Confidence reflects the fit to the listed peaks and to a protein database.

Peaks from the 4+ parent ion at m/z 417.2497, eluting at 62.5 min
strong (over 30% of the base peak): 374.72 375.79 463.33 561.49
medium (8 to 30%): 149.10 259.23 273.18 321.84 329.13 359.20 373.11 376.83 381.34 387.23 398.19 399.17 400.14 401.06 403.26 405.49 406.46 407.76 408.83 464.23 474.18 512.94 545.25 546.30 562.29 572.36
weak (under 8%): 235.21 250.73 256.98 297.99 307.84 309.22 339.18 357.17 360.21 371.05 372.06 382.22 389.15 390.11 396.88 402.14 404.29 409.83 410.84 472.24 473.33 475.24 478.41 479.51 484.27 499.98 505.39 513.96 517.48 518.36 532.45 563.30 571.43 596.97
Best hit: TKIMAPVYFILGGKK
Estimated confidence: very high
Modifications: none; Chemical formula: C80H132N18O18S; Mass error: +0.6 ppm; Bonds covered: 5 of 14; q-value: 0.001; From protein: Acid ceramidase (Asah1, Q9WV54); Protein's organism: Mus musculus; Precursor neutral mass: 1664.970 Da
Labelled peaks:
561.49: y10^2
374.72: y10^3
463.33: y8^2
545.25: b5
512.94: y9^2
273.18: b5^2
321.84: b6^2
546.30: b5 isotope
474.18: b4
389.15: y4

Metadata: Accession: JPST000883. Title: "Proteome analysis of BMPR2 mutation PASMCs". Organism(s): Mus musculus. Sample conditions: material: pulmonary artery smooth muscle cells; genotype: BMPR2 mutant, PERK conditional knockout; treatment: hypoxia. The digest was prepared with trypsin. The spectra were recorded on Orbitrap Fusion ETD. The fragment scans are low resolution (about ±0.5 m/z).